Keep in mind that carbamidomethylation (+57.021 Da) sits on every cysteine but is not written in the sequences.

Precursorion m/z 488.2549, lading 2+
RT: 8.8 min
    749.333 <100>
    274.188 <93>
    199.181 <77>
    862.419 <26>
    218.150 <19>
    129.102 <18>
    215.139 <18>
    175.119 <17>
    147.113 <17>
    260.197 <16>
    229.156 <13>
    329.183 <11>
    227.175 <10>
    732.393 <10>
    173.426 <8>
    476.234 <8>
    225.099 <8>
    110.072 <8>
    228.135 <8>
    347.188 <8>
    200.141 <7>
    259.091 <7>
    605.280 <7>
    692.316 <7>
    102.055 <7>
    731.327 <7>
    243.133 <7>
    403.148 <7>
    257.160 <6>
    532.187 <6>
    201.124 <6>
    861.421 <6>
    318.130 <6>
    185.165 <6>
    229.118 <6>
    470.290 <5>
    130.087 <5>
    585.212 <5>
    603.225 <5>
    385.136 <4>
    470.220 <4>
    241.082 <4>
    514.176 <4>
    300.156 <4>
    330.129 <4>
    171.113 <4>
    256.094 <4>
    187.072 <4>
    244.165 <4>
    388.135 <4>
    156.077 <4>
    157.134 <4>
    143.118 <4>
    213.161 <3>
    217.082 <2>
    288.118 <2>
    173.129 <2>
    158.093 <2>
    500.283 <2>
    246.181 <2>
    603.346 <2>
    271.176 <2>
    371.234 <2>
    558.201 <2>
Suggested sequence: IIGSEEEAK - toss-up; alternatively ILGSEEEAK - toss-up
These differ only by I and L, which have the same mass.
Fragment annotation, assuming the first:
imm. E: 102.055
y1-H2O: 129.102
y1-NH3: 130.087
int IG-CO: 143.118
y1: 147.113
int IG: 171.113
a2: 199.181
y2-H2O: 200.141
y2-NH3: 201.124
int SE: 217.082
y2: 218.150
b2: 227.175
int EE-H2O: 241.082
int EE: 259.091
y3-H2O: 329.183
int EEA: 330.129
y3: 347.188
b4: 371.234
int EEE: 388.135
int GSEE: 403.148
y4: 476.234
y5: 605.280
y6: 692.316
y7-H2O: 731.327
y7: 749.333
y8: 862.419

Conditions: Material from Arabidopsis thaliana was analysed. Experimental condition: strain: T87 cell line; material: cultured cells; genotype: stably expressing 3xFLAG-10xHis-NRPE1 and GFP; extract: anti-FLAG affinity purified Pol V complex; medium: JPL3 medium. Protease for the digest: trypsin. How were the spectra acquired? On Q Exactive, using HCD.